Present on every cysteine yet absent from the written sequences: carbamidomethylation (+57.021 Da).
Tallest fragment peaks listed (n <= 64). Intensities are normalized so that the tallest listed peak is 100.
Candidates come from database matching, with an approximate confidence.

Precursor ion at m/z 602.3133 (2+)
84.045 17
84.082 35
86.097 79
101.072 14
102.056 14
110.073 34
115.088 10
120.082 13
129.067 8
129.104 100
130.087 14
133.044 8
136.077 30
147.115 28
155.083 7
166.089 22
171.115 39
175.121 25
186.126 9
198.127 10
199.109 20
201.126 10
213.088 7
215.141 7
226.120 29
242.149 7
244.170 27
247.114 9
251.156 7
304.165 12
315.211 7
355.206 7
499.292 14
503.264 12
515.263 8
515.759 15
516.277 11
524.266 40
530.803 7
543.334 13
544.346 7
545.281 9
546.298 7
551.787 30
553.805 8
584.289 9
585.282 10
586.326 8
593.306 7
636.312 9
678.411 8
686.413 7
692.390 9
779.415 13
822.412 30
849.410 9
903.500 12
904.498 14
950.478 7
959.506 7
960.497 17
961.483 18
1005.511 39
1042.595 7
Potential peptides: {"GVPQSVTECVK": "very strong, 99%"}
Elemental formula: C50H86N14O18S
Calculated monoisotopic mass: 1202.5965 Da
Error: +12.9 ppm
Bond coverage: 5 of 10
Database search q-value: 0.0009
Protein: Poly(rC)-binding protein 1 (PCBP1, Q15365)
Residues: 150-160
Organism: Homo sapiens
Neutral mass: 1202.612 Da
Cleavage: one end was not made by the enzyme
Ion assignments: 147.115 [y1], 636.312 [y5], 822.412 [y7], 950.478 [y8], 524.266 [y9 2+], 130.087 [y1-NH3], 515.263 [y9-H2O 2+], 515.759 [y9-NH3 2+], 129.104 [a2], 593.306 [precursor-H2O 2+], 84.045 [immonium E-H2O], 84.082 [immonium K-NH3], 101.072 [immonium Q], 102.056 [immonium E], 133.044 [immonium C(cam)]

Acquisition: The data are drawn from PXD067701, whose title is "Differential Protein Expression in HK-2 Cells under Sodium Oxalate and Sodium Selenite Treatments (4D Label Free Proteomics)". The sample originates from Homo sapiens. Sample conditions: strain: HK-2; material: cells; treatment: sodium oxalate. The peptides come from proteins digested with trypsin. Mass spectrometer Q Exactive, fragmentation HCD.